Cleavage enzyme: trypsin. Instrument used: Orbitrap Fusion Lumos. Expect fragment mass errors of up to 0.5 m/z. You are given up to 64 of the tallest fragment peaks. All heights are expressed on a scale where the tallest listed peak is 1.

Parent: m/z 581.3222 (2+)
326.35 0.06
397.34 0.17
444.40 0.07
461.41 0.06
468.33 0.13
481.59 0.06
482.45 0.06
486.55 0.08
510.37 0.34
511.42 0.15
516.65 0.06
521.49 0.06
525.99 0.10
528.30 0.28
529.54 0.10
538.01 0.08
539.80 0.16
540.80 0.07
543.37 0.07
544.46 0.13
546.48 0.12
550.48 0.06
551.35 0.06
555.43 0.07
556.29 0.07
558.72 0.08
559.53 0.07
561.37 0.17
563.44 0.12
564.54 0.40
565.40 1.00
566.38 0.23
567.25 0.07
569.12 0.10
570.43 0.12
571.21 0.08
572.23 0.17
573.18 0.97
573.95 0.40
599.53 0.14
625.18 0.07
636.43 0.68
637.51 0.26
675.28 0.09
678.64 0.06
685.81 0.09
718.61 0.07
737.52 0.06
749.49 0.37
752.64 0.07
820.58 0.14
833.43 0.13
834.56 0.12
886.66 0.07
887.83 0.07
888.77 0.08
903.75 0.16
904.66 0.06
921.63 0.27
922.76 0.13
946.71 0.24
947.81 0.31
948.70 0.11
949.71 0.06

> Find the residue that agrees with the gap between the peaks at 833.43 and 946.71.
Observed difference: 113.28. Matching residue: leucine or isoleucine (L/I). Residue mass: 113.08.

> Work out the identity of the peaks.
573.18: parent-NH3^2, 528.30: b5-NH3, 946.71: y8, 572.23: parent-H2O^2, 833.43: y7, 538.01: y9^2, 886.66: b8

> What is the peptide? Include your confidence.
SKLDTLVEEK (98%)

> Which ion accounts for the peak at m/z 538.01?
The identity of the m/z 538.01 peak is y9^2: the last 9 residues (KLDTLVEEK), charge 2+.